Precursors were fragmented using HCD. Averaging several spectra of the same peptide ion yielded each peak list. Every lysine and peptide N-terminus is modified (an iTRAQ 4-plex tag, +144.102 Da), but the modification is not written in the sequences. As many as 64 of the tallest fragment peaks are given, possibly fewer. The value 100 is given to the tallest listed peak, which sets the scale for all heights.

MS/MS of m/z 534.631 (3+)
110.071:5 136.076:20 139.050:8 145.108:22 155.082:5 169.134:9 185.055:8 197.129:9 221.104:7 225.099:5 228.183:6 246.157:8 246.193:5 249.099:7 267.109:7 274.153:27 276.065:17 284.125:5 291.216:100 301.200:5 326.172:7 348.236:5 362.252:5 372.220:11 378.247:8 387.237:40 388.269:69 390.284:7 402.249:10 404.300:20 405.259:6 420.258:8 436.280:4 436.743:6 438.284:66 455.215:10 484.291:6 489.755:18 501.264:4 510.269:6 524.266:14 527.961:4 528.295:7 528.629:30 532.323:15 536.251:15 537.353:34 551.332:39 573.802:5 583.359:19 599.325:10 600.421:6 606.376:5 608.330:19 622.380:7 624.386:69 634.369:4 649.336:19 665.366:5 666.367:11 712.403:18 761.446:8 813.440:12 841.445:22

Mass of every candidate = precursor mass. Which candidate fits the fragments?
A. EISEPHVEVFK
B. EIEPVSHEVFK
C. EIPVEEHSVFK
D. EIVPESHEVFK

Option C.

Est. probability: 99%
Fragment matches: 110.071 imm(H), 145.108 tag ion, 169.134 internal-PV-CO, 197.129 internal-PV, 225.099 internal-HS, 246.157 a1, 249.099 internal-EH-H2O, 267.109 internal-EH, 274.153 b1, 291.216 y1, 326.172 internal-PVE, 372.220 y5-H2O 2+, 387.237 b2, 436.743 y6-H2O 2+, 438.284 y2, 455.215 internal-PVEE, 484.291 b3, 489.755 b7 2+, 501.264 y7-H2O 2+, 510.269 y7 2+, 524.266 b8-H2O 2+, 528.629 p-H2O 3+, 537.353 y3, 573.802 b9-H2O 2+, 583.359 b4, 599.325 y9-H2O 2+, 606.376 y4-H2O, 608.330 y9 2+, 624.386 y4, 712.403 b5, 761.446 y5, 813.440 a6, 841.445 b6